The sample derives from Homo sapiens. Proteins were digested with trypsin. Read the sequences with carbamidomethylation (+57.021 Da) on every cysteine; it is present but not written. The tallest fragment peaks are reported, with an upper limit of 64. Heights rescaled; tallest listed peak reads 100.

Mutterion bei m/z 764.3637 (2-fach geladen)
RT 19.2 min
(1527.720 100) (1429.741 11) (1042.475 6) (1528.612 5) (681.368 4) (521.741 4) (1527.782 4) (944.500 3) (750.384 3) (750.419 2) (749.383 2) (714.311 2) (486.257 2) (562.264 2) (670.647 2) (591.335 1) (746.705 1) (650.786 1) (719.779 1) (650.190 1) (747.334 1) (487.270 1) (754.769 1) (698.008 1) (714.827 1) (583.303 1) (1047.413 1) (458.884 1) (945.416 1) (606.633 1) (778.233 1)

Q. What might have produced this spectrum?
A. {"VKEEPPS(ph)PPQSPR": "very high"}

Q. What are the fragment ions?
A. b4 = 486.257, y4 = 487.270, y9++ = 521.741, b5 = 583.303, y11++ = 650.786, y6 = 681.368, y12++ = 714.827, b7-H3PO4 = 749.383, y7-H3PO4 = 750.384, y9-H3PO4 = 944.500, y8 = 945.416, y9 = 1042.475, p = 1527.720

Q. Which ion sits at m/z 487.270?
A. Ion: y4. m/z: 487.270. Corresponds to the last 4 residues (QSPR), charge 1+.

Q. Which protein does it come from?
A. Heat shock factor protein 1 (HSF1, Q00613), residues 297 to 309.